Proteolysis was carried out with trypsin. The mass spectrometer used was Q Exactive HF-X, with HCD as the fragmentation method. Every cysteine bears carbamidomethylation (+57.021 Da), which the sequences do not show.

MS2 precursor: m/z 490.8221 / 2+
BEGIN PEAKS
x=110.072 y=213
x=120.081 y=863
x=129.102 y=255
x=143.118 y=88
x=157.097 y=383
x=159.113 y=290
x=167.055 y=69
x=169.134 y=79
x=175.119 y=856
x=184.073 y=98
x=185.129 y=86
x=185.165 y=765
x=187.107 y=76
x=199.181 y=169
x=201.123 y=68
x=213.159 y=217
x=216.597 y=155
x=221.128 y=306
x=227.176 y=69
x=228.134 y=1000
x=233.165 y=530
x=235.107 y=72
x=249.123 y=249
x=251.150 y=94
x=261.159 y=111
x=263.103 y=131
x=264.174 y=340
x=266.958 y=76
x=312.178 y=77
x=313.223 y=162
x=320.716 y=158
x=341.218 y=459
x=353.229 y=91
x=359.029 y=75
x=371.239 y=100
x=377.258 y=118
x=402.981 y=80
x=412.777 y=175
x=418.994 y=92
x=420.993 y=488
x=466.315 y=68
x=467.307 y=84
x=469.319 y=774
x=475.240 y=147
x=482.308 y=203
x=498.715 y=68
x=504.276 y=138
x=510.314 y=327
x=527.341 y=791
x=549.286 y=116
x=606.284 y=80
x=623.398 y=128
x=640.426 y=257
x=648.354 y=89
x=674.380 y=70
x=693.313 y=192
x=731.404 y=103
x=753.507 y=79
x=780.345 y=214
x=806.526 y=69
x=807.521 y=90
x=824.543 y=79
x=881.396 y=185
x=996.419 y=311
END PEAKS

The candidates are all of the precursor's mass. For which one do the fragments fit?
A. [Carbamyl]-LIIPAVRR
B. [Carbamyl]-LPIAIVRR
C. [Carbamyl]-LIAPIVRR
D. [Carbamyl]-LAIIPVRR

Candidate D. Totals of matched b and y ions: 5 for A, 5 for B, 8 for C and 13 for D.

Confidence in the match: good
Peaks accounted for: y1 +R 175.119 | y4 +PVR 527.341 | y4^2 264.174 | y5 +I 640.426 | y5^2 320.716 | y6 +I 753.507 | y6^2 377.258 | y7 +A 824.543 | y7^2 412.777 | b1 +[Carbamyl]-L 157.097 | b2 +A 228.134 | b3 +I 341.218 | b7 806.526 | y4-NH3 510.314 | y5-NH3 623.398 | y7-NH3 807.521 | a1 129.102 | a3 313.223 | precursor-NH3^2 482.308 | int(AI) 185.129 | int(II-CO) 199.181 | int(II) 227.176 | int(PVR) 353.229 | int(IPVR) 466.315